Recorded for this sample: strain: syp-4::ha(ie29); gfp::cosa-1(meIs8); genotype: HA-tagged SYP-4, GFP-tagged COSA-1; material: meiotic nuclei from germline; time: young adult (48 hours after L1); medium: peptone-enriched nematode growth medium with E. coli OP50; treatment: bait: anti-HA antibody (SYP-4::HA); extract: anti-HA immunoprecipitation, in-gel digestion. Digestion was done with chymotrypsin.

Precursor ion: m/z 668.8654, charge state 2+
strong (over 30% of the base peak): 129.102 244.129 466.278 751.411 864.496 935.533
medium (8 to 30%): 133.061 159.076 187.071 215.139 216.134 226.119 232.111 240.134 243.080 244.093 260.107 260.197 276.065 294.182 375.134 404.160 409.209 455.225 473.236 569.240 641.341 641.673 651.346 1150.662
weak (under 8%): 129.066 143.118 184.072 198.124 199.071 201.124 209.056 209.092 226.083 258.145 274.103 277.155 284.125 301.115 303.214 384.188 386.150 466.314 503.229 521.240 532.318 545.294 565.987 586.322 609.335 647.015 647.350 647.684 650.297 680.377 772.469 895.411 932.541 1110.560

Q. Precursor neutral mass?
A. A neutral mass of 1335.716 Da follows from (m/z − 1.00728) × 2.

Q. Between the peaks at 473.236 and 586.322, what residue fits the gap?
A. For a gap of 113.086, the match is leucine or isoleucine (L/I), with residue mass 113.084.

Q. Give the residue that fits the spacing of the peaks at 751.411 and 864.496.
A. Delta = 113.085; match: leucine or isoleucine (L/I) (residue mass 113.084).

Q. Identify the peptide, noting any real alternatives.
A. DASKAIAVDKRY
Est. probability: 0.99

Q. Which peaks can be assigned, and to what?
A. 159.076 a2; 187.071 b2; 274.103 b3; 384.188 b4-H2O; 455.225 b5-H2O; 466.278 y3; 473.236 b5; 532.318 y9++; 586.322 b6; 680.377 y5; 751.411 y6; 864.496 y7; 935.533 y8; 1150.662 y10

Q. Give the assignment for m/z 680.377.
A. m/z 680.377 is due to y5, that is, the last 5 residues (VDKRY), charge 1+.

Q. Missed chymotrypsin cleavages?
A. None.

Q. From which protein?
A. ADP/ATP translocase (Q17407), residues 44 to 55 (other genes whose proteins hold it: 1).